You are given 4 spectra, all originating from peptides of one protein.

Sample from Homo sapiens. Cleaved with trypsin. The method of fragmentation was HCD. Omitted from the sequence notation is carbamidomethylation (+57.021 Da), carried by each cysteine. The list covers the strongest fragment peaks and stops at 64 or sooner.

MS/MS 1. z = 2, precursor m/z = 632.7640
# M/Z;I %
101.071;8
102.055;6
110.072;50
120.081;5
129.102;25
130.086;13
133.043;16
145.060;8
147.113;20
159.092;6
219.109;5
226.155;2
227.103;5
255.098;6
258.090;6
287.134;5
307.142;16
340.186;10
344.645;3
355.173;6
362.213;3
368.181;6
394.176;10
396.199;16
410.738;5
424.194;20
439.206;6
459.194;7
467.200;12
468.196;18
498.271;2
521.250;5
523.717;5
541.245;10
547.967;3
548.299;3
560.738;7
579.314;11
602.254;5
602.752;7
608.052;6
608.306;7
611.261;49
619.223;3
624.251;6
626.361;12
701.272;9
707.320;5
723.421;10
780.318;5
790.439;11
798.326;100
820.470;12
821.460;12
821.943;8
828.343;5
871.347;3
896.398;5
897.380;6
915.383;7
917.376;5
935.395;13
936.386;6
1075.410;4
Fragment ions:
- 147.113: y1 +K
- 307.142: y2 +C
- 394.176: y3 +S
- 541.245: y4 +F
- 701.272: y5 +C
- 798.326: y6 +P
- 935.395: y7 +H
- 468.196: y7++
- 560.738: y9++ +GQ
- 145.060: b1 +(carb)-T
- 467.200: b4 +GQH
- 871.347: b7 +PCF
- 129.102: y1-H2O
- 130.086: y1-NH3
- 780.318: y6-H2O
- 917.376: y7-H2O
- 459.194: y7-H2O++
- 523.717: y8-NH3++
- 439.206: a4
- 624.251: prec-NH3++
- 258.090: internal-PC
- 101.071: Imm-Q
- 110.072: Imm-H
- 120.081: Imm-F
- 133.043: Imm-C(cam)
Call: (carb)-TGQHPCFSCK
Chance of being right: 99%

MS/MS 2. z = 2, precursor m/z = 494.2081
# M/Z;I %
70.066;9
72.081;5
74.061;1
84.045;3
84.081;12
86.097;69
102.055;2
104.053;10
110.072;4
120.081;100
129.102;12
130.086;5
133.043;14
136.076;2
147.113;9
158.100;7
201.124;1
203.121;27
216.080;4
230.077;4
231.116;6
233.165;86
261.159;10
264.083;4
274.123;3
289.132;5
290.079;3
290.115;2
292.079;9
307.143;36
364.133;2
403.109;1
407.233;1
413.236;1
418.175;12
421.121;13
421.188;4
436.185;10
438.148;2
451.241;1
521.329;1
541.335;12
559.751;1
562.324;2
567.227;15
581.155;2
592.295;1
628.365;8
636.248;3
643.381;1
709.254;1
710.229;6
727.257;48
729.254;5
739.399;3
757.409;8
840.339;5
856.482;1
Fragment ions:
- 147.113: y1 +K
- 307.143: y2 +C
- 436.185: y3 +E
- 567.227: y4 +M
- 727.257: y5 +C
- 364.133: y5++
- 840.339: y6 +I
- 261.159: b2 +FI
- 421.188: b3 +C
- 129.102: y1-H2O
- 130.086: y1-NH3
- 289.132: y2-H2O
- 290.115: y2-NH3
- 418.175: y3-H2O
- 709.254: y5-H2O
- 710.229: y5-NH3
- 233.165: a2
- 264.083: internal-CM-CO
- 274.123: internal-IC
- 290.079: internal-EC
- 292.079: internal-CM
- 403.109: internal-CME-H2O
- 421.121: internal-CME
- 581.155: internal-CMEC
- 84.045: Imm-E-H2O
- 84.081: Imm-K-NH3
- 86.097: Imm-L/I
- 102.055: Imm-E
- 104.053: Imm-M
- 120.081: Imm-F
- 133.043: Imm-C(cam)
Call: FICMECK
Chance of being right: 99%

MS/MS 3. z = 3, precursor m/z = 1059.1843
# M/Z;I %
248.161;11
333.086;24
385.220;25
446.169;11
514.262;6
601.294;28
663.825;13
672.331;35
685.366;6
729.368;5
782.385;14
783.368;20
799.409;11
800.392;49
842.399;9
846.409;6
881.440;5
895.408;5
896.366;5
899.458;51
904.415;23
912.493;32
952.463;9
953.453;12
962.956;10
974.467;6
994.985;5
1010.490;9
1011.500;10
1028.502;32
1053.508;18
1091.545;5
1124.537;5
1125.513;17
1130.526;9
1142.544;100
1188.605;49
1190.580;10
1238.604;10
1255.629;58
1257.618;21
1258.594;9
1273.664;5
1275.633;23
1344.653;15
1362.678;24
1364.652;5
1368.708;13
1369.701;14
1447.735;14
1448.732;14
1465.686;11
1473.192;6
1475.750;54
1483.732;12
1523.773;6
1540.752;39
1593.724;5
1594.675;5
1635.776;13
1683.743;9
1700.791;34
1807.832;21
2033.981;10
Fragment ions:
- 248.161: y2 +TK
- 385.220: y3 +H
- 601.294: y5 +SE
- 672.331: y6 +A
- 800.392: y7 +Q
- 899.458: y8 +V
- 1028.502: y9 +E
- 1142.544: y10 +N
- 1255.629: y11 +L
- 1368.708: y12 +L
- 1483.732: y13 +D
- 1540.752: y14 +G
- 1700.791: y15 +C
- 514.262: b5
- 799.409: b7 +RE
- 912.493: b8 +L
- 1188.605: b10 +FE
- 1275.633: b11 +S
- 1362.678: b12 +S
- 1475.750: b13 +L
- 1635.776: b14 +C
- 1807.832: b16 +GD
- 904.415: b16++
- 2033.981: b18 +LL
- 783.368: y7-NH3
- 881.440: y8-H2O
- 1010.490: y9-H2O
- 1124.537: y10-H2O
- 1125.513: y10-NH3
- 1238.604: y11-NH3
- 1683.743: y15-NH3
- 782.385: b7-NH3
- 1257.618: b11-H2O
- 1258.594: b11-NH3
- 1344.653: b12-H2O
- 729.368: b13-H2O++
- 895.408: b16-H2O++
- 1130.526: b20-NH3++
- 1053.508: prec-NH3+++
- 333.086: internal-CGD
- 446.169: internal-LCGD
- 1011.500: y9-H2O isotope
- 1369.701: y12 isotope
Call: TIQNGRELFESSLCGDLLNEVQASEHTK
Chance of being right: 99%

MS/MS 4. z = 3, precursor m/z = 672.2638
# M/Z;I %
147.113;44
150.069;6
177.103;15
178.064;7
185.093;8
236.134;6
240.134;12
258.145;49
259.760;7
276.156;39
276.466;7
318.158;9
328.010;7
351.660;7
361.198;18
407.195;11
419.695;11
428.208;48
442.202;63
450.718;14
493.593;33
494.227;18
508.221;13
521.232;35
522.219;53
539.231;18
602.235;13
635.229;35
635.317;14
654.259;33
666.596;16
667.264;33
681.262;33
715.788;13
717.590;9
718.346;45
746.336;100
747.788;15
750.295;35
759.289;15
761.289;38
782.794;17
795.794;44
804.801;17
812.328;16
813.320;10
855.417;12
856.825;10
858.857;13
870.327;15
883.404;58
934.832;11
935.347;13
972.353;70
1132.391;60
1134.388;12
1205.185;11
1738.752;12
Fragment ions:
- 147.113: y1 +K
- 276.156: y2 +E
- 407.195: y3 +M
- 494.227: y4 +S
- 654.259: y5 +C
- 812.328: y7 +SA
- 972.353: y8 +C
- 1132.391: y9 +C
- 635.229: y10++ +H
- 747.788: y12++ +PQ
- 361.198: b3 +GFR
- 521.232: b4 +C
- 746.336: b6 +PQ
- 883.404: b7 +H
- 442.202: b7++
- 522.219: b8++ +C
- 602.235: b9++ +C
- 681.262: b11++ +SA
- 761.289: b12++ +C
- 804.801: b13++ +S
- 870.327: b14++ +M
- 934.832: b15++ +E
- 258.145: y2-H2O
- 795.794: b13-H2O++
- 177.103: a2
- 718.346: a6
- 666.596: prec-NH3+++
Call: GFRCPQHCCSACSMEK
Chance of being right: 99%

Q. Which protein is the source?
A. Histone-lysine N-methyltransferase NSD3 (NSD3, Q9BZ95).

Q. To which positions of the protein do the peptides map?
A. TIQNGRELFESSLCGDLLNEVQASEHTK (160-187), FICMECK (740-746), TGQHPCFSCK (747-756), GFRCPQHCCSACSMEK (791-806).

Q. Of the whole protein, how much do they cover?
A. They account for 61 of the protein's 1437 residues (4%).